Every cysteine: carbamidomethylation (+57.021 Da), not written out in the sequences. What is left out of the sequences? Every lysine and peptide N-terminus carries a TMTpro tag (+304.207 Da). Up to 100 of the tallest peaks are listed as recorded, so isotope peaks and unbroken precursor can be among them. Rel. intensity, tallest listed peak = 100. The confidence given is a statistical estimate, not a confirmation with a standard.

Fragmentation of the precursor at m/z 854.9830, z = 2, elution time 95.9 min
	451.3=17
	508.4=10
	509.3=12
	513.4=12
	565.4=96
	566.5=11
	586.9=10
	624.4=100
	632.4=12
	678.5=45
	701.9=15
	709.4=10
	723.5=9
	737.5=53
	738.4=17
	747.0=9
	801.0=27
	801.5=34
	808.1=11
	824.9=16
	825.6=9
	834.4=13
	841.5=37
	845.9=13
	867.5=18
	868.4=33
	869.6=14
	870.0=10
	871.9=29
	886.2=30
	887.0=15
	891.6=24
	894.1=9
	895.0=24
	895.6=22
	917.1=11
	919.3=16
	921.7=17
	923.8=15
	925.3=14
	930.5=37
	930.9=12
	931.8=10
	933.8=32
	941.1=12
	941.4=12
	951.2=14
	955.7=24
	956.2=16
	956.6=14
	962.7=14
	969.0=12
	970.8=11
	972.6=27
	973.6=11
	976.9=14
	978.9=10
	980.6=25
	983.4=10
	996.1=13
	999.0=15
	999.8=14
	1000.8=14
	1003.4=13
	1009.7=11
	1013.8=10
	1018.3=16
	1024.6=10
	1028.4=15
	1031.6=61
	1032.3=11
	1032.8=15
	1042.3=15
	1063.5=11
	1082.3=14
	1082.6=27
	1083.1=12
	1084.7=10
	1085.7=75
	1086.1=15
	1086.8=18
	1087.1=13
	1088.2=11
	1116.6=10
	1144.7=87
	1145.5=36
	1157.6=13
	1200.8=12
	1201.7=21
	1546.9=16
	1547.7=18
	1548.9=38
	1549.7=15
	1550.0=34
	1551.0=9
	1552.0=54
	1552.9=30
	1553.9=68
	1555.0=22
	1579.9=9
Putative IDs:
#1 GFDLMYIGGK, 0.99
Precursor error: -0.0 ppm; Cleavages seen: 8 of 9; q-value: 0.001; Precursor neutral mass: 1707.951 Da
Peak annotations: 451.3 (y1 +K), 508.4 (y2 +G), 565.4 (y3 +G), 678.5 (y4 +I), 841.5 (y5 +Y), 972.6 (y6 +M), 1085.7 (y7 +L), 1200.8 (y8 +D), 509.3 (b2 +GF), 624.4 (b3 +D), 737.5 (b4 +L), 868.4 (b5 +M), 1031.6 (b6 +Y), 1144.7 (b7 +I), 1201.7 (b8 +G), 709.4 (a4), 566.5 (y3 13C), 738.4 (b4 13C), 869.6 (b5 13C), 973.6 (y6 13C), 1145.5 (b7 13C)

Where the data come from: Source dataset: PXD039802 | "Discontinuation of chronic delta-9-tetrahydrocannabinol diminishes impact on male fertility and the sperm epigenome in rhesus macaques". Origin (species): Macaca mulatta. The sample: run type: fraction series; material: seminal fluid; mixed conditions: pre-THC, moderate THC, heavy THC and post-discontinuation samples plus pooled reference. Enzymatic digestion was performed using trypsin. The data come from Orbitrap Fusion. MS2 resolution: low (0.5 m/z tolerance).